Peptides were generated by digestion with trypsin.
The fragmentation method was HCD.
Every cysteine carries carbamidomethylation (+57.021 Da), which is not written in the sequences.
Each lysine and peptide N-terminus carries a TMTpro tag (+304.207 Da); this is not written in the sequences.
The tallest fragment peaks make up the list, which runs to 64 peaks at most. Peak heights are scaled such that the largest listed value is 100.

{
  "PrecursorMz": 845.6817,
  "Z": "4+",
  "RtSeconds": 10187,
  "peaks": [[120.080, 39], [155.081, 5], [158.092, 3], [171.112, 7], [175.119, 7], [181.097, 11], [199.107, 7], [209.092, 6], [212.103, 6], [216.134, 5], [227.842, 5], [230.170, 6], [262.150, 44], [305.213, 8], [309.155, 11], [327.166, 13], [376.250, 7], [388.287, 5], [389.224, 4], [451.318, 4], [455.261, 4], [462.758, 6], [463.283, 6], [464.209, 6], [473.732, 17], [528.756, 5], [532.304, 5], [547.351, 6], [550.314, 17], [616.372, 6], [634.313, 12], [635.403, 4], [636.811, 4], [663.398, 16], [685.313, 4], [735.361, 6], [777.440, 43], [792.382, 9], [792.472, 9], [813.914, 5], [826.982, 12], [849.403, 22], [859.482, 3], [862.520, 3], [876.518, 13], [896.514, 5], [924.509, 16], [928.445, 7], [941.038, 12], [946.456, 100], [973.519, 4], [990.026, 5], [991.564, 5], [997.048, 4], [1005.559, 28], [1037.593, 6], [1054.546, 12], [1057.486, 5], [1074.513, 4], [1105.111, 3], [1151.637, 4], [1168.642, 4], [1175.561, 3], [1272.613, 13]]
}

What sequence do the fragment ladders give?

The precursor's neutral mass is 3378.698 Da, given m/z 845.6817 and charge 4+.

y series, read from the C-terminus, beginning at water plus a proton (19.018):
y1 175.119: +156.101 = R
y2 262.150: +87.031 = S
y4 464.209: +202.059 = a gap (could be A + M, or D + S, in either order)
y6 634.313: +170.104 = a gap (could be A + V, or G + L/I, in either order)
y7 735.361: +101.048 = T
y8 792.382: +57.021 = G
y9 849.403: +57.021 = G
y10 946.456: +97.053 = P
y11 1074.513: +128.057 = Q
y12 1175.561: +101.048 = T
y13 1272.613: +97.052 = P
Interval from the last y ion to the full peptide (MH+): 2107.09 = an open gap

The b ions, taken from the N-terminus, build up from a proton (1.007):
b1 376.250: +375.243 = A with the terminal +304.21
b2 463.283: +87.033 = S
b3 550.314: +87.031 = S
b4 663.398: +113.084 = L/I
b5 777.440: +114.042 = N
b6 924.509: +147.069 = F
b7 1037.593: +113.084 = L/I
b8 1151.637: +114.044 = N

Joining the ladders at b 1151.637 and y 1272.613: 956.46 = an open gap

Putting the steps together: ASSLNFLN(956.46 Da)PTQPGGT(170.104 Da)(202.059 Da)SR. This is not a full sequence. Any L could be I.

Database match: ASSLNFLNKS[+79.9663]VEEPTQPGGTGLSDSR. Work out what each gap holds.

956.46: K[+304.2071]S[+79.9663]VEE, 956.454 by calculation
170.104: GL, 170.106 by calculation
202.059: SD, 202.059 by calculation
Peptide mass: 3378.695 Da (calculated).

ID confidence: 99%
Fragment annotation:
946.456: y(10)
262.150: y(2)
777.440: b(5)
120.080: Imm-F
1005.559: b(13)-H3PO4++
849.403: y(9)
550.314: b(3)
473.732: y(10)++
663.398: b(4)
924.509: b(6)
1272.613: y(13)
876.518: b(11)-H3PO4++
327.166: int. PTQ
826.982: b(10)-H3PO4++
1054.546: b(13)++
634.313: y(6)
941.038: b(12)-H3PO4++
309.155: int. PTQ-H2O
181.097: int. PT-H2O
792.382: y(8)
792.472: b(9)++
305.213: intact tag
175.119: y(1)
376.250: b(1)
928.445: y(10)-H2O
171.112: int. GL
199.107: int. PT
464.209: y(4)
1037.593: b(7)
547.351: int. NK
463.283: b(2)
212.103: int. PGG
735.361: y(7)
155.081: int. PG
532.304: b(3)-H2O
1057.486: y(11)-NH3
896.514: a(6)
528.756: y(11)-H2O++
990.026: b(12)++
1074.513: y(11)
635.403: a(4)
1151.637: b(8)
636.811: y(13)++
1168.642: b(16)-H3PO4++
1175.561: y(12)
158.092: y(1)-NH3